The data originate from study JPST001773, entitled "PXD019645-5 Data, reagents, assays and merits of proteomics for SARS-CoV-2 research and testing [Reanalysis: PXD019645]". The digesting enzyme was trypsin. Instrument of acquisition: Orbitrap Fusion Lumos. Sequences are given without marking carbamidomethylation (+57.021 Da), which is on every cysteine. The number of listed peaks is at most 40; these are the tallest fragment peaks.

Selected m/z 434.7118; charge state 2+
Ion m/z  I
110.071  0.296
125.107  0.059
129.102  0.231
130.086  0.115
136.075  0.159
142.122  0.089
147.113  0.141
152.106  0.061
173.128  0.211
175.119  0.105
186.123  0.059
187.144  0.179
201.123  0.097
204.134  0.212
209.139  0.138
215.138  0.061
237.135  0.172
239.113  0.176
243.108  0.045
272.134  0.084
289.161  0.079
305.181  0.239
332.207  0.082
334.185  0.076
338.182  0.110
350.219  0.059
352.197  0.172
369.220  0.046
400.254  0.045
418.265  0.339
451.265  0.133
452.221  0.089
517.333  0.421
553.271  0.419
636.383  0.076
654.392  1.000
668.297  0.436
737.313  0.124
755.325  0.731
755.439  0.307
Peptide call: LSDTYNR
Certainty: firm, 98%
Mods: none
Theoretical neutral mass: 867.4086 Da
Intensity explained: 33%
Bonds covered: 6 of 6
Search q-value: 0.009
Annotation: 755.325 -> y6 | 668.297 -> y5 | 553.271 -> y4 | 173.128 -> a2 | 136.075 -> imm Y | 737.313 -> y6-H2O | 175.119 -> y1 | 201.123 -> b2 | 452.221 -> y3 | 272.134 -> y2-NH3 | 289.161 -> y2